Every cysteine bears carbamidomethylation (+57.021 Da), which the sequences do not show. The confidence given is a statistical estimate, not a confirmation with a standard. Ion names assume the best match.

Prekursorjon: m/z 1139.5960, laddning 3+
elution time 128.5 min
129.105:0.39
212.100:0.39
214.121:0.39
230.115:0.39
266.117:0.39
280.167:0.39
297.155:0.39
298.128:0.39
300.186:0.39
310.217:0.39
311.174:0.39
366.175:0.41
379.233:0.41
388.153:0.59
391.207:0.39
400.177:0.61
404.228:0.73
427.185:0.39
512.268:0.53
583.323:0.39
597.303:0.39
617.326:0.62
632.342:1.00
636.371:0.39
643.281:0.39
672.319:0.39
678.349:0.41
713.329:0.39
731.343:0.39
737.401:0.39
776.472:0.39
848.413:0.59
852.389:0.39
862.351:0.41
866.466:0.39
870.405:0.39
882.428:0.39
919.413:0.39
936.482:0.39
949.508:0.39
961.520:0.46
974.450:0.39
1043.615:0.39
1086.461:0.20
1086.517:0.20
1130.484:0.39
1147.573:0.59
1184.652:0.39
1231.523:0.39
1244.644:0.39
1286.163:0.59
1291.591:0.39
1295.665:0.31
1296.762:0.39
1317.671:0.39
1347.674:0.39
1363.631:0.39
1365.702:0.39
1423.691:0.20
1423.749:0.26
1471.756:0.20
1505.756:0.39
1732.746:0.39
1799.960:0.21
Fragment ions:
404.228  y3 +QTR
632.342  y5 +LD
848.413  y7 +TD
1147.573  y10 +GEI
1363.631  y12 +TD
583.323  b7
949.508  y17-NH3 2+
Putative peptide: IAAGAAQQPNAAQYFVLLIITDGEITDLDQTR 60%
Precursor neutral mass: 3415.766 Da

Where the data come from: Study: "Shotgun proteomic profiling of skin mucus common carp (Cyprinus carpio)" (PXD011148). Sample from Cyprinus carpio. Conditions of this sample: material: skin mucus; treatment: Ichthyophthirius multifiliis exposure by cohabitation; time: 9 days post-exposure; group: exposed 9 days. The protease here was trypsin. The experiment used TripleTOF 5600 as its mass spectrometer.